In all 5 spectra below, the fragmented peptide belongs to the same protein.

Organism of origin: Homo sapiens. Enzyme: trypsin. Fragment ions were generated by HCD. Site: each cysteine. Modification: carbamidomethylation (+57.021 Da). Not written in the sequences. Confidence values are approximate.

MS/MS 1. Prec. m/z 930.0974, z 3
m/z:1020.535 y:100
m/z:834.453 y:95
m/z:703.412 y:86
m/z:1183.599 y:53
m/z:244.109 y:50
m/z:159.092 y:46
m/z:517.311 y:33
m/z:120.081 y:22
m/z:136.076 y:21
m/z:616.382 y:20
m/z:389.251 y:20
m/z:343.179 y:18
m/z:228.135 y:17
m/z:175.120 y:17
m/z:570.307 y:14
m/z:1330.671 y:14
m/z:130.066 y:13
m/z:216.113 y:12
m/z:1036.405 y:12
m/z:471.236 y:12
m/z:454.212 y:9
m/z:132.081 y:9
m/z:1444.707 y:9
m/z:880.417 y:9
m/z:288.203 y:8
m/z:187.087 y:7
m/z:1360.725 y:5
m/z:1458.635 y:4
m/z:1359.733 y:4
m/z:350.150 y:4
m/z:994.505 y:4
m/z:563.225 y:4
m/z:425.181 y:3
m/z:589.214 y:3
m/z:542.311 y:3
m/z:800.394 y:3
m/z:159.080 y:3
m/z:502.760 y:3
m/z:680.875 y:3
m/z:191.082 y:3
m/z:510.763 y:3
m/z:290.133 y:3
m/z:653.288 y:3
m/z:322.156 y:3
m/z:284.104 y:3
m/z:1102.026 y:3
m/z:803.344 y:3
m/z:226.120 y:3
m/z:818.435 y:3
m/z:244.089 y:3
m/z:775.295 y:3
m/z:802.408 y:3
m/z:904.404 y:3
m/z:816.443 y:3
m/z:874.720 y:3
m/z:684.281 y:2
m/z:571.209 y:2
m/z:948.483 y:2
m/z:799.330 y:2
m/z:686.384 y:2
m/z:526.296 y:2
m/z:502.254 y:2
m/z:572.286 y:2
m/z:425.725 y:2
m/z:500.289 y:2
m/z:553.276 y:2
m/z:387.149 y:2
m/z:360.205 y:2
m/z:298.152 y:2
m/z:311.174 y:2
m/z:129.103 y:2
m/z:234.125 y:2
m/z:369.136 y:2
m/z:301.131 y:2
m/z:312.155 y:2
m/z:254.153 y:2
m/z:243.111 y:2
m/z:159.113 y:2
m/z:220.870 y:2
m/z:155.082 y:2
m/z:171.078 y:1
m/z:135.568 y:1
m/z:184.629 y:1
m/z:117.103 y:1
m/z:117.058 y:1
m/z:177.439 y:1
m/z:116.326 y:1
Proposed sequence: GWVQVTENEDWNFYWMSVQTIR (confidence 0.99)
Assigned peaks: y(1) (175.120), y(2) (288.203), y(3) (389.251), y(4) (517.311), y(5) (616.382), y(6) (703.412), y(7) (834.453), y(8) (1020.535), y(8)²⁺ (510.763), y(9) (1183.599), y(10) (1330.671), y(11) (1444.707), b(2) (244.109), b(3) (343.179), b(4) (471.236), b(5) (570.307), b(7) (800.394), b(12) (1458.635), y(4)-NH3 (500.289), y(6)-NH3 (686.384), y(7)-H2O (816.443), y(8)-NH3²⁺ (502.254), b(4)-NH3 (454.212), b(5)-NH3 (553.276), a(2) (216.113), a(5) (542.311), internal-VQ (228.135), internal-WN (301.131), internal-YW-CO (322.156), internal-YW (350.150), internal-NFY (425.181), internal-DWNF (563.225), immonium F (120.081), immonium Y (136.076), immonium W (159.092)

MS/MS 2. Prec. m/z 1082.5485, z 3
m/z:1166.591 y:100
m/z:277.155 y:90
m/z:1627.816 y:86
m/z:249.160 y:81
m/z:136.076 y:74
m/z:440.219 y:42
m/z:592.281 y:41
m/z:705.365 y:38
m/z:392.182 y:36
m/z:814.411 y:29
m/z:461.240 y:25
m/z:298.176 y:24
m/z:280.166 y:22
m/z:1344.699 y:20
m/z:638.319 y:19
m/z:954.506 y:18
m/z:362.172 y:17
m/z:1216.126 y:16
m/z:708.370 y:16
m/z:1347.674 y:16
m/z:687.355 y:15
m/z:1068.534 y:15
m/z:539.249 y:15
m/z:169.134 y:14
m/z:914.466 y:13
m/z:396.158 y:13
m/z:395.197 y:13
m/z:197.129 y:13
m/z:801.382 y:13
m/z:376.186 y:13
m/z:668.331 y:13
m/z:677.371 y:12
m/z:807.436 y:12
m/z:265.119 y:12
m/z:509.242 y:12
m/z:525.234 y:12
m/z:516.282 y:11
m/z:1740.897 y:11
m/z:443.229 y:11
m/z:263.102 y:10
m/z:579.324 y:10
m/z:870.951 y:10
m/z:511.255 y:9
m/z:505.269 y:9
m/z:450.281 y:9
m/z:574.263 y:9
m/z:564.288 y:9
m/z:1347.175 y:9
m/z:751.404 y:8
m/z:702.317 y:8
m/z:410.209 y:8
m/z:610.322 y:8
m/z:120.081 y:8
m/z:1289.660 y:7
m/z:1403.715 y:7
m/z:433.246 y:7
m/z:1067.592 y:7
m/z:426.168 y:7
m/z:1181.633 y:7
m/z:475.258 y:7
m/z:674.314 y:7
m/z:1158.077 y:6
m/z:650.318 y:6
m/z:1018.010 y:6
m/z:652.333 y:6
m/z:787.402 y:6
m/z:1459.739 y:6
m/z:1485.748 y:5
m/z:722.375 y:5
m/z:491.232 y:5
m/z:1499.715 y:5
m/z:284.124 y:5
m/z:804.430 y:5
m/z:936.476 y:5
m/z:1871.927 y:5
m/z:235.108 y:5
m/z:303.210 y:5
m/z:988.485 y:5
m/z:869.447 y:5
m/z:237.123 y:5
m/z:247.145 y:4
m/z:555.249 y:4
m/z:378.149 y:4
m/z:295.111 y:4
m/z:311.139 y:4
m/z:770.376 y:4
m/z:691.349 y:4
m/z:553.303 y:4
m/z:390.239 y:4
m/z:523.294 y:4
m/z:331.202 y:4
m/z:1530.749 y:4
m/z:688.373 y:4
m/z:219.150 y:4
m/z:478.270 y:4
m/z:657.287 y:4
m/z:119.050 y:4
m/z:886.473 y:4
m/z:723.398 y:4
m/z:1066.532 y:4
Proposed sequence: YLYLDFVPVTYMLPADYNLFVEEFRK (confidence 0.99)
Assigned peaks: y(3) (450.281), y(4) (579.324), y(5) (708.370), y(6) (807.436), y(7) (954.506), y(8) (1067.592), y(9) (1181.633), y(10) (1344.699), y(11) (1459.739), y(12) (1530.749), y(13) (1627.816), y(13)²⁺ (814.411), y(14) (1740.897), y(14)²⁺ (870.951), y(15) (1871.927), y(15)²⁺ (936.476), y(16)²⁺ (1018.010), y(17)²⁺ (1068.534), y(19)²⁺ (1166.591), y(20)²⁺ (1216.126), y(21)²⁺ (1289.660), y(22)²⁺ (1347.175), y(23)²⁺ (1403.715), b(2) (277.155), b(3) (440.219), b(4) (553.303), b(5) (668.331), b(7) (914.466), y(5)-NH3 (691.349), y(19)-NH3²⁺ (1158.077), b(5)-H2O (650.318), a(2) (249.160), a(7) (886.473), internal-VP-CO (169.134), internal-VP (197.129), internal-FV-CO (219.150), internal-DF-CO (235.108), internal-TY-CO (237.123), internal-FV (247.145), internal-DF (263.102), internal-TY (265.119), internal-PVT-H2O (280.166), internal-PAD (284.124), internal-YM (295.111), internal-PVT (298.176), internal-DFV (362.172), internal-LDF (376.186), internal-TYM-H2O (378.149), internal-LYL (390.239), internal-YLD (392.182), internal-TYM (396.158), internal-PVTY (461.240), internal-LDFV (475.258), internal-LYLD (505.269), internal-TYML (509.242), internal-YLDF (539.249), internal-PVTYM (592.281), internal-PADYNL (674.314), internal-PVTYML (705.365), immonium F (120.081), immonium Y (136.076), y(22)²⁺ iso1 (1347.674)

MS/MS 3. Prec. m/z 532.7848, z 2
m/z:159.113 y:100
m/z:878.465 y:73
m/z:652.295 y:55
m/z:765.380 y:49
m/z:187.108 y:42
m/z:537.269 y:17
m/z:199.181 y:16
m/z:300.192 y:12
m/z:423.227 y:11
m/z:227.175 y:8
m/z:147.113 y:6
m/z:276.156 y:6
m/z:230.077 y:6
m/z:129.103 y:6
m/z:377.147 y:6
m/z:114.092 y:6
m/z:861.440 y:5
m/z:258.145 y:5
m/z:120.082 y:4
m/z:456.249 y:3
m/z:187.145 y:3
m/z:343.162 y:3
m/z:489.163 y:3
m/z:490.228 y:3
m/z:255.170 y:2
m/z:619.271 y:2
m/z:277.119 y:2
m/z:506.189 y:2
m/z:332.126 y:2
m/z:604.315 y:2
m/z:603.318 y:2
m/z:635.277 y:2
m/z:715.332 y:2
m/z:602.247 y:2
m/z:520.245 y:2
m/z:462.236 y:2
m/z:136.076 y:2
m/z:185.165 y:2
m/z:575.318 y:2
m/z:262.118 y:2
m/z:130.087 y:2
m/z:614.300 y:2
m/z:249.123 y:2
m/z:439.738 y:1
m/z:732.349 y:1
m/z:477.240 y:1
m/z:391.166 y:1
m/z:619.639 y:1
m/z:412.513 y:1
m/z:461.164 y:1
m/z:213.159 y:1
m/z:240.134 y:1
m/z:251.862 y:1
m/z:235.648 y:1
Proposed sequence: SVLIN[+0.9840]NFEK (confidence 0.99)
Assigned peaks: y(1) (147.113), y(2) (276.156), y(3) (423.227), y(4) (537.269), y(5) (652.295), y(6) (765.380), y(7) (878.465), y(7)²⁺ (439.738), b(2) (187.108), b(3) (300.192), y(1)-H2O (129.103), y(1)-NH3 (130.087), y(2)-H2O (258.145), y(4)-NH3 (520.245), y(7)-NH3 (861.440), a(2) (159.113), internal-VL-CO (185.165), internal-LI-CO (199.181), internal-VL (213.159), internal-LI (227.175), internal-N[+0.9840]N (230.077), internal-FE-CO (249.123), internal-NF (262.118), internal-FE (277.119), internal-IN[+0.9840]N (343.162), internal-N[+0.9840]NF (377.147), internal-NFE (391.166), internal-LIN[+0.9840]N (456.249), internal-IN[+0.9840]NF (490.228), internal-N[+0.9840]NFE (506.189), immonium F (120.082)

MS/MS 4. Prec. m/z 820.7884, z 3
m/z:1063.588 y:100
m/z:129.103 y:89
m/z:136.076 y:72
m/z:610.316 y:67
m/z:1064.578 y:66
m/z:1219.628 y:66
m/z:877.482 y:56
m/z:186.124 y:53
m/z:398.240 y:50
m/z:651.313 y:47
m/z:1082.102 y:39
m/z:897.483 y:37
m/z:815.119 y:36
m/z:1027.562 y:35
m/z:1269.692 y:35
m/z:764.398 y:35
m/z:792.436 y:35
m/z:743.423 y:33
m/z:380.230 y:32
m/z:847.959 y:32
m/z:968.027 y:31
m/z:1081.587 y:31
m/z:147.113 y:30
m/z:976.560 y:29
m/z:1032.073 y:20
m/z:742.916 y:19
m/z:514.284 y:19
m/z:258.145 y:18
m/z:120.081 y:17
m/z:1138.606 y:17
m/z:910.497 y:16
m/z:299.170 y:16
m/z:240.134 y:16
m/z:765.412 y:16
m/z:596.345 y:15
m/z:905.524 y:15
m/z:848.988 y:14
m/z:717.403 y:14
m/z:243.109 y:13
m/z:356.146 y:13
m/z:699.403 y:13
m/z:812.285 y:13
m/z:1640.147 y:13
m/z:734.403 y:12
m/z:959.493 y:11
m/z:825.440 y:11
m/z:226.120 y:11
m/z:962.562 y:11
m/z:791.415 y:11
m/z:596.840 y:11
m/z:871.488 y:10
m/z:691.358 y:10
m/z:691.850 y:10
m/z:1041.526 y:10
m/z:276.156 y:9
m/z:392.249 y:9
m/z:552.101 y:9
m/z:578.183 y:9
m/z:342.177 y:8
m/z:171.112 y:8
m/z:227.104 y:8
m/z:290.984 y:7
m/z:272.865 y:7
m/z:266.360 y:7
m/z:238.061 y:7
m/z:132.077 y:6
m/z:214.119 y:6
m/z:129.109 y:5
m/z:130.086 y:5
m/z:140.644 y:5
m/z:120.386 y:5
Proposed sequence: [+42.0106]-AGKVKWVTDIEKSVLINNFEK (confidence 0.99)
Assigned peaks: y(1) (147.113), y(2) (276.156), y(5) (651.313), y(6) (764.398), y(7) (877.482), y(8) (976.560), y(9) (1063.588), y(10)²⁺ (596.345), y(12)²⁺ (717.403), y(14)²⁺ (825.440), y(16)²⁺ (968.027), y(17)²⁺ (1032.073), y(18)²⁺ (1081.587), b(3) (299.170), b(4) (398.240), b(9) (1027.562), b(9)²⁺ (514.284), b(11) (1269.692), b(12)²⁺ (699.403), b(13)²⁺ (742.916), b(14)²⁺ (792.436), b(15)²⁺ (848.988), b(16)²⁺ (905.524), b(17)²⁺ (962.562), y(1)-H2O (129.103), y(1)-NH3 (130.086), y(2)-H2O (258.145), y(16)-NH3²⁺ (959.493), b(4)-H2O (380.230), b(13)-NH3²⁺ (734.403), parent-NH3³⁺ (815.119), internal-GK (186.124), internal-INN (342.177), immonium F (120.081), b(13)²⁺ iso1 (743.423)

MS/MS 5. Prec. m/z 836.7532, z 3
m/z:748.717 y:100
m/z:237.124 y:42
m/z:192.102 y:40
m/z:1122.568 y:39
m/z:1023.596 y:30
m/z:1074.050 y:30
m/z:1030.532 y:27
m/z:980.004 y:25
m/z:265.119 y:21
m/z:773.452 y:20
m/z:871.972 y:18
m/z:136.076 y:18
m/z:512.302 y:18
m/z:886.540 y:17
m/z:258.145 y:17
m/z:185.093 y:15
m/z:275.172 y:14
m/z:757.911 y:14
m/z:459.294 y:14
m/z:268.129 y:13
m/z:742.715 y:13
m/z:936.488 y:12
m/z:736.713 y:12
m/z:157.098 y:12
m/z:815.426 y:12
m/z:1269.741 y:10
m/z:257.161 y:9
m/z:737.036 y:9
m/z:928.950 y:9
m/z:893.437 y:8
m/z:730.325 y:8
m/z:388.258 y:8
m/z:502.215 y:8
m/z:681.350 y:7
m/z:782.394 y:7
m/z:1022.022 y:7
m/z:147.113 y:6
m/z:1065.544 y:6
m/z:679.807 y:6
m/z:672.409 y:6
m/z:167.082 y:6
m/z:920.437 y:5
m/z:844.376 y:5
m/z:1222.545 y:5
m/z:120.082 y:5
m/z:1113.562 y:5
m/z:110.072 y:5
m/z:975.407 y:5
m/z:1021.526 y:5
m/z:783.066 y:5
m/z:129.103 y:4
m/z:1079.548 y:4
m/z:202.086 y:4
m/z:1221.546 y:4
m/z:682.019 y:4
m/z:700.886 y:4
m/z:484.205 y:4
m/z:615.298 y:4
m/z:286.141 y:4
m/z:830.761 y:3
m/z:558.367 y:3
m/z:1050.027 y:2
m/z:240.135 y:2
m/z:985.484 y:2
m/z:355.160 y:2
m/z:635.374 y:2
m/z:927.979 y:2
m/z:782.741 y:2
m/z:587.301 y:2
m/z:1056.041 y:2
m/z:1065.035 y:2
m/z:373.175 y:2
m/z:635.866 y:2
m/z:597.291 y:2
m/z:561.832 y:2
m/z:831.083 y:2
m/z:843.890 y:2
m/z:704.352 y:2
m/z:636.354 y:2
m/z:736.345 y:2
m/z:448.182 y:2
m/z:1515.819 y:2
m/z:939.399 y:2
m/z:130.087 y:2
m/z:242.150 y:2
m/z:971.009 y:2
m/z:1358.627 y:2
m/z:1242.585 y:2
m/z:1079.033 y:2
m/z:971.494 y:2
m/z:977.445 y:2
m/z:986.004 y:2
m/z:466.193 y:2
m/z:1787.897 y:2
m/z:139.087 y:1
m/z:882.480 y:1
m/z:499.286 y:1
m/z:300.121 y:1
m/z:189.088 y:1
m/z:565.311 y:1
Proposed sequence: YTPSTSELDNMFVHLTNVAIQK (confidence 0.99)
Assigned peaks: y(1) (147.113), y(2) (275.172), y(3) (388.258), y(4) (459.294), y(5) (558.367), y(6) (672.409), y(7) (773.452), y(8) (886.540), y(9) (1023.596), y(9)²⁺ (512.302), y(10)²⁺ (561.832), y(11) (1269.741), y(11)²⁺ (635.374), y(12)²⁺ (700.886), y(13)²⁺ (757.911), y(14)²⁺ (815.426), y(15)²⁺ (871.972), y(16)²⁺ (936.488), y(17)²⁺ (980.004), y(18)²⁺ (1030.532), y(19)²⁺ (1074.050), y(20)²⁺ (1122.568), y(20)³⁺ (748.717), b(2) (265.119), y(1)-H2O (129.103), y(1)-NH3 (130.087), y(2)-H2O (257.161), y(2)-NH3 (258.145), y(16)-NH3²⁺ (927.979), y(17)-H2O²⁺ (971.009), y(17)-NH3²⁺ (971.494), y(18)-H2O²⁺ (1021.526), y(18)-NH3²⁺ (1022.022), y(19)-H2O²⁺ (1065.035), y(19)-NH3²⁺ (1065.544), y(20)-H2O²⁺ (1113.562), a(2) (237.124), parent-H2O³⁺ (830.761), parent-NH3³⁺ (831.083), internal-PS-CO (157.098), internal-PS-H2O (167.082), internal-PS (185.093), internal-ST (189.088), internal-IQ (242.150), internal-TPS-H2O (268.129), internal-TPS (286.141), internal-PSTS (373.175), internal-PSTSE (502.215), internal-PSTSEL (615.298), immonium H (110.072), immonium F (120.082), immonium Y (136.076)

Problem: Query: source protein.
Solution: Polyglutamylase complex subunit TTLL1 (TTLL1, O95922).

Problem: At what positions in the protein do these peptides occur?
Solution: AGKVKWVTDIEKSVLINNFEK (2-22), SVLINNFEK (14-22), GWVQVTENEDWNFYWMSVQTIR (24-45), YLYLDFVPVTYMLPADYNLFVEEFRK (104-129), YTPSTSELDNMFVHLTNVAIQK (226-247).

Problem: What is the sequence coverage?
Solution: Sequence coverage: 91/423 residues, 22%.